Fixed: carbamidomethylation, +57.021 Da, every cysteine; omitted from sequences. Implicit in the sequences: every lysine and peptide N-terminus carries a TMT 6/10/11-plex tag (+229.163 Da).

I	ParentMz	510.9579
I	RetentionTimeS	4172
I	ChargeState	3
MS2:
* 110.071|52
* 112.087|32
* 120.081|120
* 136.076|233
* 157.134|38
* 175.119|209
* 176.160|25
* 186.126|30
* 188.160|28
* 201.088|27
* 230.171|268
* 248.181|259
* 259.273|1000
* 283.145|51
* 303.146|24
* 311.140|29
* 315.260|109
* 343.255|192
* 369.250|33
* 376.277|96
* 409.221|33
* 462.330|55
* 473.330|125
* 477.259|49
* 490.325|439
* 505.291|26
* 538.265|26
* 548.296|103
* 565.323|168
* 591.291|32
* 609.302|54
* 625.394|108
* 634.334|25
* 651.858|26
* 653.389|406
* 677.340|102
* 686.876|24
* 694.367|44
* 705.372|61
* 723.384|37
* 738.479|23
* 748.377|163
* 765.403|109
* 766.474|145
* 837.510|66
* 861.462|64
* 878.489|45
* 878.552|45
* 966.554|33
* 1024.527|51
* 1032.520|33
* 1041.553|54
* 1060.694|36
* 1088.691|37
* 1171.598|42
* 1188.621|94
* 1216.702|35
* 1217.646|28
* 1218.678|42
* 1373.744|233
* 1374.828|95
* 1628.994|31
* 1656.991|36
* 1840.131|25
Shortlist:
1. LFYLAEAYRR - 99%
Mods: only the fixed ones
Monoisotopic mass: 1529.8557 Da
Share of listed intensity explained: 58%
Bond coverage: 7 of 9
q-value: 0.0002
Source protein: Carbamoyl phosphate synthase pyrimidine-specific large chain (pyrAB, P25994)
Protein positions: 432-441
Protein's organism: Bacillus subtilis
Precursor neutral mass: 1529.852 Da
Order not fixed by the main ion series: A7-R9
Fragment assignments: y1 +R = 175.119, y4 +AYR = 565.323, y5 +E = 694.367, y6 +A = 765.403, y7 +L = 878.489, y8 +Y = 1041.553, y9 +F = 1188.621, b1 +L = 343.255, b2 +F = 490.325, b3 +Y = 653.389, b4 +L = 766.474, b5 +A = 837.510, b6 +E = 966.554, y3-NH3 = 477.259, y4-NH3 = 548.296, y5-NH3 = 677.340, y6-NH3 = 748.377, y7-NH3 = 861.462, y8-NH3 = 1024.527, y9-NH3 = 1171.598, a1 = 315.260, a2 = 462.330, a3 = 625.394, a4 = 738.479, precursor-NH3^3 = 505.291, int(AE) = 201.088, int(FY-CO) = 283.145, int(FY) = 311.140, immonium R-NH3 = 112.087, immonium F = 120.081, immonium Y = 136.076, tag ion = 230.171

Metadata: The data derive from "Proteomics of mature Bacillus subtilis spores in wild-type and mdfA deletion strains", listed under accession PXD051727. Organism(s): Bacillus subtilis PY79. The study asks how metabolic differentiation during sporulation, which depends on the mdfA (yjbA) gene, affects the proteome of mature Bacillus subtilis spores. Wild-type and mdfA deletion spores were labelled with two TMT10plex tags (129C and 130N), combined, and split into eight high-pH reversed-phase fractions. Conditions of this sample: strain: PY79; material: mature spores; extract: high pH reversed-phase peptide fraction; fraction: 8. Digestion enzyme: trypsin. Which instrument? Orbitrap Fusion.